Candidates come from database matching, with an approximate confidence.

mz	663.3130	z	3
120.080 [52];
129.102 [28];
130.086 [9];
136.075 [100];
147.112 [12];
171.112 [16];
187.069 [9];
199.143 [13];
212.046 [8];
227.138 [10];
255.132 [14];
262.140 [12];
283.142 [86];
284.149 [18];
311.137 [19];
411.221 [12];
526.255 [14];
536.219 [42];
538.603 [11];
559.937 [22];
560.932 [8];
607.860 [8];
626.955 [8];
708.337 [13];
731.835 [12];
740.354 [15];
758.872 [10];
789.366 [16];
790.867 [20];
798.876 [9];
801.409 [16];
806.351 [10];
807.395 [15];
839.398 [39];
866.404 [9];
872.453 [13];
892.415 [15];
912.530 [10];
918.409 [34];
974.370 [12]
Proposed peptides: {"YFPTQAM[Oxidation]NFAFKDTYK": "confident"}
Formula: C94H130N20O26S
Intensity explained: 65%
Residues whose order the peaks leave open: Y1-F2, Q5-A6, M7-F9, F11-K12, T14-Y15
Assigned peaks:
- imm(F), 120.08
- y1-18, 129.10
- y1-17, 130.09
- imm(Y), 136.08
- y1, 147.11
- a2, 283.14
- b2, 311.14
- y3, 411.22
- y4, 526.26
- y14^3, 559.94
- b6, 708.34
- b12^2, 731.84
- y12^2, 740.35
- y13-64^2, 758.87
- b13^2, 789.37
- y13^2, 790.87
- y6, 801.41
- y14-64^2, 807.40
- y14^2, 839.40
- y7, 872.45

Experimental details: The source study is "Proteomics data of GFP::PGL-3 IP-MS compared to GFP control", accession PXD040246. The material is from Caenorhabditis elegans. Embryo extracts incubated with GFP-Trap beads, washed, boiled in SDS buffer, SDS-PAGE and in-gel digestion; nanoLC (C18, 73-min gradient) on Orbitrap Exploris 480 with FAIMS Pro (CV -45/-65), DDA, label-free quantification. Sample conditions: material: embryos; treatment: heat stress (26 °C); extract: GFP-Trap immunoprecipitation. The proteins had been digested by trypsin. Run on Orbitrap Exploris 480, fragmented with HCD.